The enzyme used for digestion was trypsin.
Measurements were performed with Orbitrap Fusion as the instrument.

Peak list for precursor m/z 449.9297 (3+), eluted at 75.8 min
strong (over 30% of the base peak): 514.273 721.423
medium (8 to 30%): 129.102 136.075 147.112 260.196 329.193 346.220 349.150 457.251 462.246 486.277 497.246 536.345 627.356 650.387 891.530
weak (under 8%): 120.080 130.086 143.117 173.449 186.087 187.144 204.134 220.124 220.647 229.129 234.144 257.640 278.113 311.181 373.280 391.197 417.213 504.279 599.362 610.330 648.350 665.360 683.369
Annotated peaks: 147.112 = y1, 260.196 = y2, 373.280 = y3, 187.144 = y3++, 536.345 = y4, 650.387 = y5, 721.423 = y6, 891.530 = y8, 329.193 = b3, 457.251 = b4, 229.129 = b4++, 514.273 = b5, 257.640 = b5++, 627.356 = b6, 129.102 = y1-H2O, 130.086 = y1-NH3, 311.181 = b3-H2O, 220.124 = b4-H2O++, 497.246 = b5-NH3, 610.330 = b6-NH3, 486.277 = a5, 599.362 = a6, 186.087 = internal-QG, 278.113 = internal-NY, 349.150 = internal-ANY, 391.197 = internal-NYI, 504.279 = internal-NYII, 136.075 = imm(Y)
Shortlist:
  RATQGLANYIIK, high
Mods: none; Elemental formula: C60H102N18O17; Monoisotopic mass: 1346.7670 Da; Cleavages seen: 9 of 11; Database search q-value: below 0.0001; Neutral mass: 1346.767 Da; Order not fixed by the main ion series: R1-T3